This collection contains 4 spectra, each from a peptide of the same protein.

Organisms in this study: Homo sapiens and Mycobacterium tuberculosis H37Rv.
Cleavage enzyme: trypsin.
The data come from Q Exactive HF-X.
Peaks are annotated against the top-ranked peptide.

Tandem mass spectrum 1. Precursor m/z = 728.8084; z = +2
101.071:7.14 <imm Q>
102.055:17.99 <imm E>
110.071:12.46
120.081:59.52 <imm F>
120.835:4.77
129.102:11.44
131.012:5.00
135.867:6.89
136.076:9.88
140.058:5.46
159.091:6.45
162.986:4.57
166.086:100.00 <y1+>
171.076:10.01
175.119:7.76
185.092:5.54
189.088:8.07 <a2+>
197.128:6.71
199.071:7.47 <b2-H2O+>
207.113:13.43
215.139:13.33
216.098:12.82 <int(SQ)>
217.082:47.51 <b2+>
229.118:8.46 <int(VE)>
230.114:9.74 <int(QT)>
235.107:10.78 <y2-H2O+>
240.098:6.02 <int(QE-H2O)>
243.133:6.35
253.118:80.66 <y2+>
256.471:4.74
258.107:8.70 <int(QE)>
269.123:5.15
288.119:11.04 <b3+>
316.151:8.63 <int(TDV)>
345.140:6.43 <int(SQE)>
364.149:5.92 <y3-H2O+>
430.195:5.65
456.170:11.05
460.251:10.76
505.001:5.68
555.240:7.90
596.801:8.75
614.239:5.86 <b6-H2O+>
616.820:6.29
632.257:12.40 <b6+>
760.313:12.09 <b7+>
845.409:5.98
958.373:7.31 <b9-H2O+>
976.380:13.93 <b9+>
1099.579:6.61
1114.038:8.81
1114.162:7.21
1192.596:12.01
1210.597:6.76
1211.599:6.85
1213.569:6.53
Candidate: TDASQEQTDVESF (prob. 0.99)

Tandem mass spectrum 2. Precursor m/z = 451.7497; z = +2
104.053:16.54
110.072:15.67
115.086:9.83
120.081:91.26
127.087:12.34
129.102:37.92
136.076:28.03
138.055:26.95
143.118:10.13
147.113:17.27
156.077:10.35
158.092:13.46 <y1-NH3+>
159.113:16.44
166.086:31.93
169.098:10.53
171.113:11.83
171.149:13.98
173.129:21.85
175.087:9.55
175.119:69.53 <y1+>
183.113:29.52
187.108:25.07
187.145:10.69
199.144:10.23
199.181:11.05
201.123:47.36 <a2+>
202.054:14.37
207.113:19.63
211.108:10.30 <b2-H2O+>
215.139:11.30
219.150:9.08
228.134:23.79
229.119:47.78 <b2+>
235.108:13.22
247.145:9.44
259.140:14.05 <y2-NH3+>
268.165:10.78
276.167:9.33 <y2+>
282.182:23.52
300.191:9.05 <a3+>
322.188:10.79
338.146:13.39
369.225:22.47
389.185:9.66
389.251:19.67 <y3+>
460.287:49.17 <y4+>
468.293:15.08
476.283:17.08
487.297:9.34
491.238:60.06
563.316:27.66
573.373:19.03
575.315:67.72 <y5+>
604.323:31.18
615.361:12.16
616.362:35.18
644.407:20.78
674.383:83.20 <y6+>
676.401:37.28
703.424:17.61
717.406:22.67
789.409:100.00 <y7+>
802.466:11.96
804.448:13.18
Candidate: IDVDALTR (prob. 0.99)

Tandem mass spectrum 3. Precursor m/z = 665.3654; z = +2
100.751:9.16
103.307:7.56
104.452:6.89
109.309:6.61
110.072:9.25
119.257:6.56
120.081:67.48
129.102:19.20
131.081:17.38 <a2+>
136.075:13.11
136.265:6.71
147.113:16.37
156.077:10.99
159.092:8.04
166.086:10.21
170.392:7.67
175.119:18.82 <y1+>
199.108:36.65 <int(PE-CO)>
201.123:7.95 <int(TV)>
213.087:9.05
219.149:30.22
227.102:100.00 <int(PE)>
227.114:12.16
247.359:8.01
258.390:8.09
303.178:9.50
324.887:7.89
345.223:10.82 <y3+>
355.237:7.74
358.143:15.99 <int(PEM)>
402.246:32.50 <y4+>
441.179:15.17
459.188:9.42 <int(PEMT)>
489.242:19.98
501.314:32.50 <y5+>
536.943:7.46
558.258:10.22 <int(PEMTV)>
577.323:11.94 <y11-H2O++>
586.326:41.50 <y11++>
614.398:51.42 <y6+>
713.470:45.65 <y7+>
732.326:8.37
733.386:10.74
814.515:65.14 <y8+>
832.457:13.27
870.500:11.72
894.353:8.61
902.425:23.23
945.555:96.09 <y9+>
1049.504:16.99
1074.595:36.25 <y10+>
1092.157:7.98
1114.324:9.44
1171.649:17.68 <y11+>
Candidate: SAPEMTVLVGGLR (prob. 0.99)

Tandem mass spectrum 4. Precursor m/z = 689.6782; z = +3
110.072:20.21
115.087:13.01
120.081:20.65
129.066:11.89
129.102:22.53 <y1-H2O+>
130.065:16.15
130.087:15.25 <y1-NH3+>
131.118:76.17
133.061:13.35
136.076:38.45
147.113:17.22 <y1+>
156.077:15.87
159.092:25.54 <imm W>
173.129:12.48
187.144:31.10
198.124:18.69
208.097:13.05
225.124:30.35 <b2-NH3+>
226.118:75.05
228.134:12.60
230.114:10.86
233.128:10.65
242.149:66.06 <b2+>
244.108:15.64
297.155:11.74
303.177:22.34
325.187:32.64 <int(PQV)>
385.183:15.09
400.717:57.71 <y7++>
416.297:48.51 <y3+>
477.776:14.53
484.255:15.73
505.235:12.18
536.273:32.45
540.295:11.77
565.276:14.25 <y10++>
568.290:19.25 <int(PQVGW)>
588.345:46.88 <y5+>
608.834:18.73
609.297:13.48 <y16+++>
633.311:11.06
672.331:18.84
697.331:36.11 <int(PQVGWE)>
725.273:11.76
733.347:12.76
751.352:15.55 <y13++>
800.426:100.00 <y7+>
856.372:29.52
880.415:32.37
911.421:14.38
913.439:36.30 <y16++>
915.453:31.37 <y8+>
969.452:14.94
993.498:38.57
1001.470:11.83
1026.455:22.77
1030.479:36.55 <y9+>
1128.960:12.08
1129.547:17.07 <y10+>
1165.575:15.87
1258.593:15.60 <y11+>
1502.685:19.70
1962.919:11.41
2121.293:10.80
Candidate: LQPQVGWEVN(+0.98)DPDGDLRK (prob. 0.99)

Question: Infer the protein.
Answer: Catalase-peroxidase (katG, P9WIE5, Mycobacterium tuberculosis).

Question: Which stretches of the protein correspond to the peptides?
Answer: IDVDALTR (71-78), LQPQVGWEVNDPDGDLRK (499-516), TDASQEQTDVESF (572-584), SAPEMTVLVGGLR (620-632).

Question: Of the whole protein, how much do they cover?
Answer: Sequence coverage: 52/740 residues, 7%.